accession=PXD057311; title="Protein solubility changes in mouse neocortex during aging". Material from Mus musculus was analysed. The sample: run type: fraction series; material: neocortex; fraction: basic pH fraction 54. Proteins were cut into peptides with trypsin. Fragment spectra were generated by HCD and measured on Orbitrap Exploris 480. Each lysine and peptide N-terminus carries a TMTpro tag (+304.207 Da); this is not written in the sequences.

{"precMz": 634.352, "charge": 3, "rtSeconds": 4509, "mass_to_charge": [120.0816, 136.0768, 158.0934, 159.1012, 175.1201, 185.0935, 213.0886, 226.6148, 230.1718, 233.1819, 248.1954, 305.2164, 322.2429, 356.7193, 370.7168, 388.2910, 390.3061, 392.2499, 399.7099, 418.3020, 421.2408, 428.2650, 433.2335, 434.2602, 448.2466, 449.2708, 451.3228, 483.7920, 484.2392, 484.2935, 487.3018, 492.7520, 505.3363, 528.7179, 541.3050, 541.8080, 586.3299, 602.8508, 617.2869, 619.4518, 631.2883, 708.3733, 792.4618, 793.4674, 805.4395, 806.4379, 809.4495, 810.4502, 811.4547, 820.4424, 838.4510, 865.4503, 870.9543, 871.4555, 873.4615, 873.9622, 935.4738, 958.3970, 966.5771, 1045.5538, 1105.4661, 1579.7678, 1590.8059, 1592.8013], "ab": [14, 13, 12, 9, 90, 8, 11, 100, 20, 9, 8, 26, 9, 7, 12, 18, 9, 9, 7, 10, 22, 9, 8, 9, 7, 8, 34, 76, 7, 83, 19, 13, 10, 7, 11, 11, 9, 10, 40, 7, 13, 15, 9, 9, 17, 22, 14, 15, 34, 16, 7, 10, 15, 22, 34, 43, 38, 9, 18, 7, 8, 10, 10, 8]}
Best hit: SIEADDPFKDR [confident]
PTMs: only the fixed ones; Monoisotopic mass: 1900.0187 Da; Matched intensity: 36%; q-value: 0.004; Protein: SPARC related modular calcium binding 1 (Smoc1, A0A0R4J1E4); Location: 310-320; Species: Mus musculus; Measured neutral mass: 1900.034 Da
Assignments: 175.1201 (y1), 484.2935 (y5^2+i), 483.7920 (y5^2), 935.4738 (b6), 305.2164 (intact tag), 966.5771 (y5), 820.4424 (b5), 120.0816 (immonium F), 158.0934 (y1-NH3), 541.8080 (y6^2+i), 541.3050 (y6^2), 505.3363 (b2), 392.2499 (b1), 793.4674 (internal-DPFK+i), 792.4618 (internal-DPFK)